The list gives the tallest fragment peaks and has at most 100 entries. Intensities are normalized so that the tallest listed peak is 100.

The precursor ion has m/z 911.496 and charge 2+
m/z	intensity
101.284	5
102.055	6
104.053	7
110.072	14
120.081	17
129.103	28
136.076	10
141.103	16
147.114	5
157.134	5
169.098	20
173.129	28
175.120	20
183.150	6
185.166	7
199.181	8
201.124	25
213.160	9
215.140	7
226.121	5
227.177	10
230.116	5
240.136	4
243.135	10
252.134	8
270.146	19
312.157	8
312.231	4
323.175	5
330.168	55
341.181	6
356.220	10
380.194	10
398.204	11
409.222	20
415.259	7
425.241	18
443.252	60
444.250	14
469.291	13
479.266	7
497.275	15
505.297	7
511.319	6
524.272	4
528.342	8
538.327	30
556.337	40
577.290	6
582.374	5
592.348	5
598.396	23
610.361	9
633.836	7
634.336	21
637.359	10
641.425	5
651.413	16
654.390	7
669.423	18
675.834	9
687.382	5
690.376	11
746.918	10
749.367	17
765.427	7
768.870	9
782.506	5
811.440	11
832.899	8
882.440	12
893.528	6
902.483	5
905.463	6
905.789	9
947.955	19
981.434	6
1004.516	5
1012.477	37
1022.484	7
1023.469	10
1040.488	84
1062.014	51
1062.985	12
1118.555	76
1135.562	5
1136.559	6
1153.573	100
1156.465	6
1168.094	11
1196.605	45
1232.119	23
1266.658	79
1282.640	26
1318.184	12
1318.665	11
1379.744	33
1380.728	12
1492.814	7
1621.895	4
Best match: SIELLLLQYDEAMKR - confident, 99%
Explained intensity: 52%; Cleavages seen: 10 of 14; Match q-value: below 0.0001; Taxon: Nitratidesulfovibrio vulgaris
Fragment annotation: 1153.573 [y9] | 1040.488 [y8] | 1266.658 [y10] | 443.252 [b4] | 330.168 [b3] | 556.337 [b5] | 1379.744 [y11] | 538.327 [b5-H2O] | 173.129 [a2] | 201.124 [b2] | 634.336 [y5] | 175.120 [y1] | 425.241 [b4-H2O] | 669.423 [b6] | 749.367 [y6] | 651.413 [b6-H2O] | 811.440 [y13^2+] | 690.376 [y11^2+] | 136.076 [imm. Y] | 1023.469 [y8-NH3] | 227.177 [internal-LL] | 746.918 [y12^2+] | 356.220 [internal-IEL] | 243.135 [internal-IE] | 312.157 [b3-H2O] | 199.181 [internal-LL-CO] | 528.342 [a5] | 1492.814 [y12] | 505.297 [y4] | 633.836 [y10^2+] | 1022.484 [y8-H2O] | 215.140 [internal-IE-CO] | 104.053 [imm. M] | 415.259 [a4] | 1136.559 [y9-H2O iso1] | 577.290 [y9^2+] | 102.055 [imm. E] | 1135.562 [y9-H2O] | 782.506 [b7] | 641.425 [a6]

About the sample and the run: The study's record names Nitratidesulfovibrio vulgaris str. Hildenborough and Methanococcus maripaludis S2. Conditions of this sample: material: whole cells; medium: CCMA medium, anaerobic, 37 °C; time: stationary phase. The protease here was trypsin. Instrument: Orbitrap Exploris 480, HCD.